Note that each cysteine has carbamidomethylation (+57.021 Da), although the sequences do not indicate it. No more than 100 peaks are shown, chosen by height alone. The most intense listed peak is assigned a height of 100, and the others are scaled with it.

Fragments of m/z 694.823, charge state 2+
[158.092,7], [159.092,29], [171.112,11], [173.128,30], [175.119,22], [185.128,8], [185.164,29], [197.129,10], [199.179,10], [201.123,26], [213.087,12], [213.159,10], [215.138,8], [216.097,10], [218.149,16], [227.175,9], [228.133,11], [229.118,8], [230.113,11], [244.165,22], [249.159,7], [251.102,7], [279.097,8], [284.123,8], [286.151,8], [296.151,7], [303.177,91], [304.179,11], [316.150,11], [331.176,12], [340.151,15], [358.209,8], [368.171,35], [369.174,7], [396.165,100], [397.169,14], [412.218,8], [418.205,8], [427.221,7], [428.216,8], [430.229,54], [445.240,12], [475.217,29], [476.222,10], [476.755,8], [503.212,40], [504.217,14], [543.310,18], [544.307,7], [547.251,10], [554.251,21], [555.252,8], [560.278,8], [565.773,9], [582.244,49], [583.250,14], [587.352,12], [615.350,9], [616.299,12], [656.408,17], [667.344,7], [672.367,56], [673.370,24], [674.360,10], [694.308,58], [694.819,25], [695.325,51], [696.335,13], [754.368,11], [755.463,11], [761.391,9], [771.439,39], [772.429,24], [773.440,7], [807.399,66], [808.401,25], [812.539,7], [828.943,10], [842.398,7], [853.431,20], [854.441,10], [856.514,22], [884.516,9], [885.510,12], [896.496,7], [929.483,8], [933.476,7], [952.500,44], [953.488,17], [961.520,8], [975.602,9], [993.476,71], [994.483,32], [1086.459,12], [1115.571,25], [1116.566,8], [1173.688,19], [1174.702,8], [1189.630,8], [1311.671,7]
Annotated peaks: 175.119 (y1), 303.177 (y2), 418.205 (y3), 547.251 (y4), 807.399 (y6), 993.476 (y7), 565.773 (y8(2+)), 396.165 (b3), 582.244 (b4), 842.398 (b6), 1086.459 (b8), 158.092 (y1-17), 286.151 (y2-17), 368.171 (a3), 554.251 (a4), 694.819 (precursor(2+)), 159.092 (imm(W)), 304.179 (y2 M+1), 369.174 (a3 M+1), 397.169 (b3 M+1), 555.252 (a4 M+1), 583.250 (b4 M+1), 808.401 (y6 M+1), 994.483 (y7 M+1)
Suggested sequence: (pyro)-QFHWLFEDQR (confidence 99%)
Mods: cyclisation to pyroglutamate on the N-terminus
Explained intensity: 37%
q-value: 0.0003
Stretches of unproven order: Q1-F2, L5-F6
Probably co-isolated: WAQRPDVVYLTVLLPDAK (3+, m/z 695.39): 218.149 (y2), 430.229 (y4), 543.310 (y5), 755.463 (y7), 853.431 (b7), 856.514 (y8), 952.500 (b8)

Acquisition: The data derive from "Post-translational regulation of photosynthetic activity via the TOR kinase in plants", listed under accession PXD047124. The sample under study is from Nicotiana benthamiana. Sample conditions: material: leaf; treatment: biotin labelling; time: 2 h; extract: streptavidin enrichment of biotinylated proteins. The protease here was trypsin. How were the spectra acquired? On Q Exactive, using HCD.